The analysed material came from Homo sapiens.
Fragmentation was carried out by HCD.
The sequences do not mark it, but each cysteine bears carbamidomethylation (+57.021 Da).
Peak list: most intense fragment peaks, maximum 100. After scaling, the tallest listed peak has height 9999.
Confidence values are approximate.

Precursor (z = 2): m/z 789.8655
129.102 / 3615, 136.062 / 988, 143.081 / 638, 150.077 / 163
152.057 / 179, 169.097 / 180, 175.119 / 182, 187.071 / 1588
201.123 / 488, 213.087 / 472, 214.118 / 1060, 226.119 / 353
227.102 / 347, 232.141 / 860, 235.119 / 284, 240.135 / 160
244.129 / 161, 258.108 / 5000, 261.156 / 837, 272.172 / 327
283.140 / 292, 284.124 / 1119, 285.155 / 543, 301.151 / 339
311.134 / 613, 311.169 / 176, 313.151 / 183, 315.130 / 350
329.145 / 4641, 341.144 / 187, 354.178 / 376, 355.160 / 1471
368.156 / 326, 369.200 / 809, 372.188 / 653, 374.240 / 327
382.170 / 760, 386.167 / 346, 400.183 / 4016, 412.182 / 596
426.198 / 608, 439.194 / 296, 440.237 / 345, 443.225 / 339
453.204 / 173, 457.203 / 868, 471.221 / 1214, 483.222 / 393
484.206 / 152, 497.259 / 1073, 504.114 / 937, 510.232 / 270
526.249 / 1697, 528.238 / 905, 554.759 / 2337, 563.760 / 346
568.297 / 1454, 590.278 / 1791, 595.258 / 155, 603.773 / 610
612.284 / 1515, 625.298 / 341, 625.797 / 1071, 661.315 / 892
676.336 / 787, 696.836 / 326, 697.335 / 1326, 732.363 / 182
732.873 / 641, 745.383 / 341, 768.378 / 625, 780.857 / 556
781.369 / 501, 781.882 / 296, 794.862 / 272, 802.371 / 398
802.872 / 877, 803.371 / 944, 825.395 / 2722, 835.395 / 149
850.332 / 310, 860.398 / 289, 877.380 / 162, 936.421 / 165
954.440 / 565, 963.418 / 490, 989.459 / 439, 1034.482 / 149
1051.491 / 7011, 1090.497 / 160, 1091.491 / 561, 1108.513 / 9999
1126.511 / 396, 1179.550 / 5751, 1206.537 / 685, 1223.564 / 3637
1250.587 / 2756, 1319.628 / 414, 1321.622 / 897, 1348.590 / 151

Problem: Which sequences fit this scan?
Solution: DAAAAAGPEGAEAGAHGR
Confidence: 99%
Also possible: none

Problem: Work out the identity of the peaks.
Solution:
- y1, 175.12
- y2, 232.14
- y3, 369.20
- y4, 440.24
- y5, 497.26
- y6, 568.30
- y7, 697.34
- y8, 768.38
- y9, 825.40
- y10, 954.44
- y11, 1051.49
- y11²⁺, 526.25
- y12, 1108.51
- y12²⁺, 554.76
- y13, 1179.55
- y13²⁺, 590.28
- y14, 1250.59
- y14²⁺, 625.80
- y15, 1321.62
- y15²⁺, 661.32
- y16²⁺, 696.84
- b2, 187.07
- b3, 258.11
- b4, 329.15
- b5, 400.18
- b6, 471.22
- b7, 528.24
- b8, 625.30
- y10-H2O, 936.42
- y12-H2O, 1090.50
- y12-NH3, 1091.49
- b4-H2O, 311.13
- b5-H2O, 382.17
- b6-H2O, 453.20
- b7-H2O, 510.23
- a4, 301.15
- a5, 372.19
- a6, 443.23
- precursor-H2O²⁺, 780.86
- internal-AA, 143.08
- internal-AAA, 214.12
- internal-AGP, 226.12
- internal-PE, 227.10
- internal-GPE, 284.12
- internal-AAAA, 285.16
- internal-GPEG, 341.14
- internal-AGPE, 355.16
- internal-PEGAE, 484.21